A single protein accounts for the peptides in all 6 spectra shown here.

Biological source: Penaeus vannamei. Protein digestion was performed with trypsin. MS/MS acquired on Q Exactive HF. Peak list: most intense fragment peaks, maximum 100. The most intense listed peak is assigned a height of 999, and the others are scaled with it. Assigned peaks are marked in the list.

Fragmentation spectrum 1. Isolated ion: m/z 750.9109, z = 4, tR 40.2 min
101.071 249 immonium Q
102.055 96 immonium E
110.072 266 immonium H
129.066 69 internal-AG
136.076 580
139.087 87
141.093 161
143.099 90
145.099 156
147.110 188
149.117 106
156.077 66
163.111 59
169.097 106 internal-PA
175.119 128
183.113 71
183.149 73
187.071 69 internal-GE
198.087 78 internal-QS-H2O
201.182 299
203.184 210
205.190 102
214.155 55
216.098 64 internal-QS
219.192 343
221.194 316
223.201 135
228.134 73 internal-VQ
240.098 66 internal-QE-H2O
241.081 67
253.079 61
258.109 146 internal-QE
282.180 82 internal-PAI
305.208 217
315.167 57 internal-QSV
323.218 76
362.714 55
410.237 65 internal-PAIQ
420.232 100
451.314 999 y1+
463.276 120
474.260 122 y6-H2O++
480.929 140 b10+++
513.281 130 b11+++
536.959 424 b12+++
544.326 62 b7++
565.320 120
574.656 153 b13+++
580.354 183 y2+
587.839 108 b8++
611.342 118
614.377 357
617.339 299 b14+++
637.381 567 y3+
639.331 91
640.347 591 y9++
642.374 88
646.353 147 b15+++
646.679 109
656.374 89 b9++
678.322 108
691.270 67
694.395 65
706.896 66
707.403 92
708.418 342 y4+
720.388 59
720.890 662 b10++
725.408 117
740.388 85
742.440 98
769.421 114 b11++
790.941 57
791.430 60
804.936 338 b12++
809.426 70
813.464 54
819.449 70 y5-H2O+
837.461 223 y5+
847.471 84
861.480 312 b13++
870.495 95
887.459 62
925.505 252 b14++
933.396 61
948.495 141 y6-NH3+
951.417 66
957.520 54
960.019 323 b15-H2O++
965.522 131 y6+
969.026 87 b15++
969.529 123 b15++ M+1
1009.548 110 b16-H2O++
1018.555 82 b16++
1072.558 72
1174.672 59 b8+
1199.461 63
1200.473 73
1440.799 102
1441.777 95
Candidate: [iTRAQ8plex]-RLEAELASHEPAIQSVQEAGEK[iTRAQ8plex], near certain

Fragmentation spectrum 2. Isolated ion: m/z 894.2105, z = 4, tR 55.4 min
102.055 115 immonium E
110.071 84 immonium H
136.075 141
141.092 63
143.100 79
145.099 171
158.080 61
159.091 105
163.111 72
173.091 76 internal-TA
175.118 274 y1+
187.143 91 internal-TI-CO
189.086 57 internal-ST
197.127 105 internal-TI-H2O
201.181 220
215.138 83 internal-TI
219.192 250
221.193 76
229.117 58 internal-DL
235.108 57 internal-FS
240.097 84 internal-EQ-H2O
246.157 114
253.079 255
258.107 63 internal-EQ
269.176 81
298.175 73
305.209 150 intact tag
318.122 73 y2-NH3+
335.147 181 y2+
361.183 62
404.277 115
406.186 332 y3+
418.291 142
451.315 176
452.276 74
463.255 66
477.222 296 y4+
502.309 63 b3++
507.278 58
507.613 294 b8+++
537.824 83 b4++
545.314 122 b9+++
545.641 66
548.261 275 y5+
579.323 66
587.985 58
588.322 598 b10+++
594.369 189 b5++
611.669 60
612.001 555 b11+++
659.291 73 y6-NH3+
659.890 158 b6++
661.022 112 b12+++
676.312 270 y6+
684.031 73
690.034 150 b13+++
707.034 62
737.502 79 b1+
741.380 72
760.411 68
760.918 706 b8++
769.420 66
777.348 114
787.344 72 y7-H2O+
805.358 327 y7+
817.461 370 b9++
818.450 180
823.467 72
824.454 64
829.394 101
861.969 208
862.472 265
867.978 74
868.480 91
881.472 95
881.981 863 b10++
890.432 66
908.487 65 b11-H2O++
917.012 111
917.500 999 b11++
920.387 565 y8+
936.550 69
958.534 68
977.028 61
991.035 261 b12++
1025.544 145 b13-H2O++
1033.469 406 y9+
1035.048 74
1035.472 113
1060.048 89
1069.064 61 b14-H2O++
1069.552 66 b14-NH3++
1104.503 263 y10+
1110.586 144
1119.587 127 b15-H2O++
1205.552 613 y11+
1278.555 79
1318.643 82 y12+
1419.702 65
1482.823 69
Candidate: [iTRAQ8plex]-K[iTRAQ8plex]HEALMSDLEAFSSTITALDEQAAAC[Carbamidomethyl]R, near certain

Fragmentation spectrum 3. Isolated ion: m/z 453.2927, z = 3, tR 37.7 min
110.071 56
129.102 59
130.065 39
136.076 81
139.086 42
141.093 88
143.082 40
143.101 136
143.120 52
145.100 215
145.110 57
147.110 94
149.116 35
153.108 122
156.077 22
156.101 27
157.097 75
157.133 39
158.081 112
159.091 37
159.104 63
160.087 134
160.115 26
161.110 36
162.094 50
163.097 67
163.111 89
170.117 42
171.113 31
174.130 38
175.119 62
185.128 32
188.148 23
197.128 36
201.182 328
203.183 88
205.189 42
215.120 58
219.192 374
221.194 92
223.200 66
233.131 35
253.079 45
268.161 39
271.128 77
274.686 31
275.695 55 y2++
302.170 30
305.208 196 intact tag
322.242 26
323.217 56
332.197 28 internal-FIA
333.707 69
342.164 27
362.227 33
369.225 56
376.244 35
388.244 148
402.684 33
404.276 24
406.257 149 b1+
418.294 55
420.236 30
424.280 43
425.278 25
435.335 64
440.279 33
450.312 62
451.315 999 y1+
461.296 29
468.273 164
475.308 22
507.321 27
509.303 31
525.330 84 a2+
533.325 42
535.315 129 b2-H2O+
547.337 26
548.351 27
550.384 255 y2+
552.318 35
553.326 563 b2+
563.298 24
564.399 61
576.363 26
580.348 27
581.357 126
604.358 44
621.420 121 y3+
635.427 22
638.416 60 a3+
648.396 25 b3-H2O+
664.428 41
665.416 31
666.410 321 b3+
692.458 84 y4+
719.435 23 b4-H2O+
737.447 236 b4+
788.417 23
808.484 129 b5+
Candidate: [iTRAQ8plex]-TFIAAVK[iTRAQ8plex], near certain

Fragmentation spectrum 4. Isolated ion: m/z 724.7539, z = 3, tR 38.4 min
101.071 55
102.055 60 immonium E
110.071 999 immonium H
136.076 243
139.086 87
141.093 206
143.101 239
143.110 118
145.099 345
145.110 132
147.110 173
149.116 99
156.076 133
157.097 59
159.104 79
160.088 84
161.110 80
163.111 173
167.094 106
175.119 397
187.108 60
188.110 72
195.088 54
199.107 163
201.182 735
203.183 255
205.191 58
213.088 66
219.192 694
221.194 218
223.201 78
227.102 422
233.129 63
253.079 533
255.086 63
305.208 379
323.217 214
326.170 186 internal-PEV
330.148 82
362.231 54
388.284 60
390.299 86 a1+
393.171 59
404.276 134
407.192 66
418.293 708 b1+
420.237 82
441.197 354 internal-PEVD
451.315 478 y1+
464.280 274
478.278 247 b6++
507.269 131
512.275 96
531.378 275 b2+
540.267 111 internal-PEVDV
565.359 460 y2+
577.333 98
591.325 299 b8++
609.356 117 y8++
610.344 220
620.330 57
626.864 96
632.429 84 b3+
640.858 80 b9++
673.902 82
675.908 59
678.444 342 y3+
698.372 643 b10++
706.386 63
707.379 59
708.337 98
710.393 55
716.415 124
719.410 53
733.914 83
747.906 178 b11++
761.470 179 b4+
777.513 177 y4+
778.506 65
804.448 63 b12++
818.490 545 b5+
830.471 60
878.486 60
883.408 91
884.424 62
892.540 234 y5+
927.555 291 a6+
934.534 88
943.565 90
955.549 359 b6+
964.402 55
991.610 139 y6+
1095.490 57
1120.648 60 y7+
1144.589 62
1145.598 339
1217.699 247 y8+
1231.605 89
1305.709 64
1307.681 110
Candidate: [iTRAQ8plex]-LITEGHPEVDVINK[iTRAQ8plex], near certain

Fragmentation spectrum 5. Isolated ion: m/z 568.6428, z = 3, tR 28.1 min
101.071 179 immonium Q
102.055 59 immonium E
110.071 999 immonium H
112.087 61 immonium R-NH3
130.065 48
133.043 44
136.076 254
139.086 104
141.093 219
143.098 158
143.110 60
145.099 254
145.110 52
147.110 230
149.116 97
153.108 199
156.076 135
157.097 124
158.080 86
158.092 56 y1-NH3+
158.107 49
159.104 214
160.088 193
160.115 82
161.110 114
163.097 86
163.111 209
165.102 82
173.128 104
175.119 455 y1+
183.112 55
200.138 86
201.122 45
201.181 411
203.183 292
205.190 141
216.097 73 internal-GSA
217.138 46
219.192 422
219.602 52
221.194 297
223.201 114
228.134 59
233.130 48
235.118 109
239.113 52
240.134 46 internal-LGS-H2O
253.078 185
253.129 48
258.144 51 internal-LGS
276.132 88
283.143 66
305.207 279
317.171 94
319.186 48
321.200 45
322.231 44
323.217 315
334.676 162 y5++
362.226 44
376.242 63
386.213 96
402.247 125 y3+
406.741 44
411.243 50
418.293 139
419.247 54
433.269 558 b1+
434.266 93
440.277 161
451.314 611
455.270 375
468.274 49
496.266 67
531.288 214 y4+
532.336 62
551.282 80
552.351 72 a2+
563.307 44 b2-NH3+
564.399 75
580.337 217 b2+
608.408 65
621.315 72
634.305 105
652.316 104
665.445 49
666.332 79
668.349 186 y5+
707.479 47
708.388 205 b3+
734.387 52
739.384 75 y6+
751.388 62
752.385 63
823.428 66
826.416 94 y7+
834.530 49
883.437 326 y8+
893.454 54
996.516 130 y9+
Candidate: [iTRAQ8plex]-QFQLGSAHEVQR, near certain

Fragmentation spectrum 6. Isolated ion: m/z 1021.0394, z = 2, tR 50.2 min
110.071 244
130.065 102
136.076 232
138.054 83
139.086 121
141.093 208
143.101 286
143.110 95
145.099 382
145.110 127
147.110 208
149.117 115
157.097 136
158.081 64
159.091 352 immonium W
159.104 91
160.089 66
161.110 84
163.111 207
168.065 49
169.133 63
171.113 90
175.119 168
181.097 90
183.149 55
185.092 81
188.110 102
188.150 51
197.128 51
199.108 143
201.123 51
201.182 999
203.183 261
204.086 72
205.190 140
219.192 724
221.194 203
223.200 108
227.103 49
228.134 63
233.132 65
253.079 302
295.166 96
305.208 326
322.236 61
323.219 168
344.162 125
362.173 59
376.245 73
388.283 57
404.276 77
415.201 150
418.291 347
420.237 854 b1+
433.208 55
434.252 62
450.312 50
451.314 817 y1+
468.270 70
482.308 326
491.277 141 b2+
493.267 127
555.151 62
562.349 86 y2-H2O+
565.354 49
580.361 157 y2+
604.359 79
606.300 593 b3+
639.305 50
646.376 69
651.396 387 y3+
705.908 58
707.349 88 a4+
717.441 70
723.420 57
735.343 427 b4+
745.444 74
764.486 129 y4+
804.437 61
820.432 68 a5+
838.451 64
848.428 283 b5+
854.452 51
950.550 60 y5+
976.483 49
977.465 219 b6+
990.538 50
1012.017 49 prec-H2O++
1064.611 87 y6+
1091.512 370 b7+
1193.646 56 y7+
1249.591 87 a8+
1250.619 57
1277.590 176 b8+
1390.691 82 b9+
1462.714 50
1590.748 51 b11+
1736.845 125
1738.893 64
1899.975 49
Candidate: [iTRAQ8plex]-DADEIENWIAEK[iTRAQ8plex], near certain

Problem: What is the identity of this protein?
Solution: Spectrin alpha chain (C7M84_018870, A0A3R7LUE4).